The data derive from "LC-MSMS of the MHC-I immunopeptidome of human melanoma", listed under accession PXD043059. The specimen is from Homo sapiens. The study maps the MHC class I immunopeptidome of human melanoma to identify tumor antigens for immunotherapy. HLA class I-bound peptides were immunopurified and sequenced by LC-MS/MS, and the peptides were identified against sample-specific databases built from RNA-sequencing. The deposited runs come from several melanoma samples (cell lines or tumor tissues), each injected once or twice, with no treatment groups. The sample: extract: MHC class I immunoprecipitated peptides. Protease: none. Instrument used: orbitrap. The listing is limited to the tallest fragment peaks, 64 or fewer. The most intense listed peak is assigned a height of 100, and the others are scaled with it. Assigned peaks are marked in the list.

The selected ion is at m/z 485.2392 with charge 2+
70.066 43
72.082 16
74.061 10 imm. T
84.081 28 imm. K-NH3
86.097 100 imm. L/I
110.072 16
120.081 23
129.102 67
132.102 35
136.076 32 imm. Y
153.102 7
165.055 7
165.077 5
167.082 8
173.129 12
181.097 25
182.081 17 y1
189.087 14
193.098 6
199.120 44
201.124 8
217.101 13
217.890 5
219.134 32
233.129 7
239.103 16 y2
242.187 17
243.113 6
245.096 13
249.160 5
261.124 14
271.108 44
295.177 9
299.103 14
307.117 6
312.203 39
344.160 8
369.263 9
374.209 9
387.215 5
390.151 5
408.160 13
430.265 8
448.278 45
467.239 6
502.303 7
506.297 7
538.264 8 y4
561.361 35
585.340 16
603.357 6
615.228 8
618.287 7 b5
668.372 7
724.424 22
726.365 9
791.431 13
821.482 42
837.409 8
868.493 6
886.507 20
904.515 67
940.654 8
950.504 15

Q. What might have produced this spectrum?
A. KTSDWLGY
Reliability: fairly confident, 95%
Close rivals: none
Likely interfering peptide: M(ox)PYIKTSL/2 at m/z 484.76, with y1 132.10, y2 219.13, b2 245.10, b3 408.16, y4 448.28, y5 561.36, y6 724.42, y7 821.48